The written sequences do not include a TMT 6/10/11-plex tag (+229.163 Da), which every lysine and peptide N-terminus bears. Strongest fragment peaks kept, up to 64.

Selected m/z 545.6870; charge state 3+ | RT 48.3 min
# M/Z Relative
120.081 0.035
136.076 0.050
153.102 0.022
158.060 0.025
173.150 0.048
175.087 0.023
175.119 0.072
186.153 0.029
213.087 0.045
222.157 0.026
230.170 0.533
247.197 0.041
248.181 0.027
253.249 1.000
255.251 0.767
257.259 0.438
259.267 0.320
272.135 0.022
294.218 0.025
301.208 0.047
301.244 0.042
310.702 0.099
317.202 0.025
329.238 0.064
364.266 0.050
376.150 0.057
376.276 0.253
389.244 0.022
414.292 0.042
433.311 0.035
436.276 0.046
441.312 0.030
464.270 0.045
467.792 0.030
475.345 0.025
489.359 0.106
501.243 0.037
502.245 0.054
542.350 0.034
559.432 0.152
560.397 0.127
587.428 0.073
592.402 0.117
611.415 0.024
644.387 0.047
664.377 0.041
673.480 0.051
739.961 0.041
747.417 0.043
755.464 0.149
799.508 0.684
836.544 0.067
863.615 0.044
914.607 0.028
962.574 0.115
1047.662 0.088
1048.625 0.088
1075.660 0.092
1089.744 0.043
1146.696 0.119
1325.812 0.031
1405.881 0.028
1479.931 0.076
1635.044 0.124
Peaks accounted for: 136.076: imm Y, 230.170: intact tag, 294.218: b1^2, 376.150: int(PDY), 376.276: y1, 489.359: y2, 559.432: a1, 560.397: y3, 587.428: b1, 673.480: y4, 799.508: b3, 836.544: y5, 962.574: b4, 1047.662: a5, 1048.625: y7, 1075.660: b5, 1146.696: b6, 1635.044: parent
Match: KPDYLAIK
Chance of being right: 99%
Precursor mass error: +1.0 ppm
Explained intensity: 39%
Cleavages seen: 6 of 7
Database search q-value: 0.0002
Protein's organism: Pisum sativum

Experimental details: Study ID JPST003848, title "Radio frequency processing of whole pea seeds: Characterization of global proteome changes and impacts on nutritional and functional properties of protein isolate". The sample comes from Lathyrus oleraceus subsp. oleraceus. Sample conditions: material: seed protein isolate. Digestion was done with trypsin. Source instrument: Q Exactive.